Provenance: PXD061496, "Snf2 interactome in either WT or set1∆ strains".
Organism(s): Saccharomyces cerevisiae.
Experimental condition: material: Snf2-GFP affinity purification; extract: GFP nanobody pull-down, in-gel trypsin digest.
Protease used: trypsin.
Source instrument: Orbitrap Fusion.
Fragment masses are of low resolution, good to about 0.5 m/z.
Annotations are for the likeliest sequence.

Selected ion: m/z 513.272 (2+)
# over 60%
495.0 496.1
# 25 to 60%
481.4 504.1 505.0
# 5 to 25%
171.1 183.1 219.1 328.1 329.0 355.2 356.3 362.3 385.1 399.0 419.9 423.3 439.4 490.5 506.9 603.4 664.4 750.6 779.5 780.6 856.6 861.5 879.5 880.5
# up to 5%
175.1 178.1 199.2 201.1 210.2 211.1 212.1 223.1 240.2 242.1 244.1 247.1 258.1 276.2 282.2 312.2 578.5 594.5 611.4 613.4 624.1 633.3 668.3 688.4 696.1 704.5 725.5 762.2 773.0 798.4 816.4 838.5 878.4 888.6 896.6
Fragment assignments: y2 +EK 276.2 | y3 +F 423.3 | y5 +KI 664.4 | y6 +D 779.5 | b2 +M[Oxidation]V 247.1 | b3 +D 362.3 | b4 +K 490.5 | b5 +I 603.4 | b6 +F 750.6 | b7 +E 879.5 | a2 219.1 | parent-18^2 504.1 | y6 isotope 780.6 | b7 isotope 880.5
Candidate sequences: {"M[Oxidation]VDKIFEK": "almost certain"}
PTMs: oxidation on M1
Chemical formula: C46H76N10O14S
Explained intensity: 25%
Cleavages seen: 6 of 7
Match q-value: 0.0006
Source protein: SWI/SNF chromatin-remodeling complex subunit SWI1 (SWI1, P09547)
Protein's organism: Saccharomyces cerevisiae
Order taken from the database: M1-V2